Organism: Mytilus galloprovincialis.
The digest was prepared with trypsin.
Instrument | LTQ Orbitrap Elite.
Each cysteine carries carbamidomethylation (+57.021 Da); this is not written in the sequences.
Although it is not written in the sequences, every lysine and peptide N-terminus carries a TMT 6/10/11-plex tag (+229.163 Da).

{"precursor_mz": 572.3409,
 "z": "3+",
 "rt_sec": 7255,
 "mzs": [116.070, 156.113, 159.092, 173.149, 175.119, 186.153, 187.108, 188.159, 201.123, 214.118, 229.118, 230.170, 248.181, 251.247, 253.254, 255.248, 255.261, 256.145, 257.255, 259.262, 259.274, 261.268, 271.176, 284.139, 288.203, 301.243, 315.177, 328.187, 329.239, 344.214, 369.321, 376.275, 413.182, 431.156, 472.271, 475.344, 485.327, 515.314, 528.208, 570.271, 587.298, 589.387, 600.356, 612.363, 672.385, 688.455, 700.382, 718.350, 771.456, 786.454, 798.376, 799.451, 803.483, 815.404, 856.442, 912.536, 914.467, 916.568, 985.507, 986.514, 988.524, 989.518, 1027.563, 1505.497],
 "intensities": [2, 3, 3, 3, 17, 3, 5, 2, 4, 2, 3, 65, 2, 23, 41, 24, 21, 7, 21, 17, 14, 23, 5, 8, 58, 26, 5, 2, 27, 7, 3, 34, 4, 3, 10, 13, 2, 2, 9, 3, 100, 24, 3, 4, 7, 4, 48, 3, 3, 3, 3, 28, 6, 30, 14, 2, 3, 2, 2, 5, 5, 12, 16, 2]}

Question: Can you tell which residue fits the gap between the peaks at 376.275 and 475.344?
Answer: The separation is 99.069, consistent with valine (V) at residue mass 99.068.

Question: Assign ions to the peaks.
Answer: 376.275 [y(1)]; 475.344 [y(2)]; 589.387 [y(3)]; 688.455 [y(4)]; 803.483 [y(5)]; 916.568 [y(6)]; 344.214 [b(1)]; 472.271 [b(2)]; 587.298 [b(3)]; 700.382 [b(4)]; 799.451 [b(5)]; 912.536 [b(6)]; 1027.563 [b(7)]; 786.454 [y(5)-NH3]; 570.271 [b(3)-NH3]; 672.385 [a(4)]; 771.456 [a(5)]; 328.187 [internal-DIV]; 230.170 [intact tag]

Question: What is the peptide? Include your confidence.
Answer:
* NQDIVIDVNVK [99%]

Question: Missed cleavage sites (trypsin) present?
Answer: No.

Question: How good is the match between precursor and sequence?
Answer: Taking 572.3416 as the calculated m/z, the error equals -1.3 ppm.

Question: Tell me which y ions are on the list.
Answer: y1, y2, y3, y4, y5 and y6.